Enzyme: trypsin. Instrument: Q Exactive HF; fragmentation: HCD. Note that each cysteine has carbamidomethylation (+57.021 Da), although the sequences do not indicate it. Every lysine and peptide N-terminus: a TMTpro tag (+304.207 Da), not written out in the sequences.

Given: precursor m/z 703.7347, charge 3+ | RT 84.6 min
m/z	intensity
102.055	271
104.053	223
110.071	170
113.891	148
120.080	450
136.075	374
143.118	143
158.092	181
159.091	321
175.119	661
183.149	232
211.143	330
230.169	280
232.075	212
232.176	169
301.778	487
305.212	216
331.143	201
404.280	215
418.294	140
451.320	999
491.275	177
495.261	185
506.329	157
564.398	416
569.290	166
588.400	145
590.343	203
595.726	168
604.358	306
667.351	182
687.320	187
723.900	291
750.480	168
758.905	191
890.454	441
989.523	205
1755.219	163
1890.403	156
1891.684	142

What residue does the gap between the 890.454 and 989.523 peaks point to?
The gap amounts to 99.069; the matching residue is valine (V) at residue mass 99.068.

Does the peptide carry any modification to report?
The answer is no.

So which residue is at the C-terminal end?
Lysine, symbol K.

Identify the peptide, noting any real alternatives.
DALGNDVVAAEWLK
Match probability: 99%

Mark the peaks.
102.055  E immonium
159.091  W immonium
305.212  whole tag
451.320  y1
491.275  b2
564.398  y2
604.358  b3
750.480  y3
890.454  b6
989.523  b7

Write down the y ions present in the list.
y1, y2 and y3.

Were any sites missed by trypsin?
Zero.

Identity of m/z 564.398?
m/z 564.398, ion y2, the last 2 residues (LK), charge 1+.

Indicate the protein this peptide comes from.
Cytochrome b6-f complex iron-sulfur subunit, chloroplastic (petC, Q9ZR03), residues 107 to 120; the same sequence is also encoded elsewhere (other genes: 1).